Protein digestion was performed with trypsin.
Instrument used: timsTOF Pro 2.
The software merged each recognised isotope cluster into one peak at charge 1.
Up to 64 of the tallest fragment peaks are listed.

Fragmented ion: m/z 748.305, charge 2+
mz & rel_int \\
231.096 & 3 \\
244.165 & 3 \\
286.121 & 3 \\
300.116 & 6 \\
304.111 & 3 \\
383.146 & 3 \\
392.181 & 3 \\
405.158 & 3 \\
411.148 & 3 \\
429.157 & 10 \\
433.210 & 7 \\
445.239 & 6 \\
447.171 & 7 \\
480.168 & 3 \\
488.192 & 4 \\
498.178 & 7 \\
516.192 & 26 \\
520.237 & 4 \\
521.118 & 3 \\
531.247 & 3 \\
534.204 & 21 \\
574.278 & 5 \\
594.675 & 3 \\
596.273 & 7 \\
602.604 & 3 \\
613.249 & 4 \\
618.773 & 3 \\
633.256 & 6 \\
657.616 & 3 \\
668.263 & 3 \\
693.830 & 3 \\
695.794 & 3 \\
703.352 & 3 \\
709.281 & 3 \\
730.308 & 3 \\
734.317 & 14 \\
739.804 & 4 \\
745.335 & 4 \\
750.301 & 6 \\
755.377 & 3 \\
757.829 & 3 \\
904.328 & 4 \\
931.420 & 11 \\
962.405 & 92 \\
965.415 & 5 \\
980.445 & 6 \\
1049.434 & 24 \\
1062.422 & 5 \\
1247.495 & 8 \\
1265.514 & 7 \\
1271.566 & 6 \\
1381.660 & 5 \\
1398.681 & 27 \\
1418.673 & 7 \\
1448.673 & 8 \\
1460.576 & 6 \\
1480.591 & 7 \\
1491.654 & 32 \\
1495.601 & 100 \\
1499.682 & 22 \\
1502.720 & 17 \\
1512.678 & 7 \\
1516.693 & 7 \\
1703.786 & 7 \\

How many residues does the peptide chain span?
Its length is 13 residues.

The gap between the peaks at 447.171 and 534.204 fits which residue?
They sit 87.033 apart, and that matches serine (S) (residue mass 87.032).

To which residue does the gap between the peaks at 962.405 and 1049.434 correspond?
The interval measures 87.029 and matches serine (S), residue mass 87.032.

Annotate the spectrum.
b2 = 231.096 | y2 = 244.165 | b3-H2O = 300.116 | int. SES = 304.111 | int. TSES = 405.158 | b4-H2O = 429.157 | y4 = 445.239 | b4 = 447.171 | b5-H2O = 516.192 | b5 = 534.204 | y5 = 574.278 | b6-H2O = 613.249 | y11^2 = 633.256 | y6 = 734.317 | b8-H2O = 904.328 | y8 = 962.405 | y9 = 1049.434 | y11-H2O = 1247.495 | y11 = 1265.514 | parent = 1495.601

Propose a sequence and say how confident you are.
ETSESPMC[+57.0215]ESNPK
Match probability: 99%

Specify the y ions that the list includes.
y2, y4, y5, y6, y8, y9 and y11.

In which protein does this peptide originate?
G patch domain-containing protein 8 (Gpatch8, A2A6A1), residues 499 to 511.

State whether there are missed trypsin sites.
Missed cleavages: none.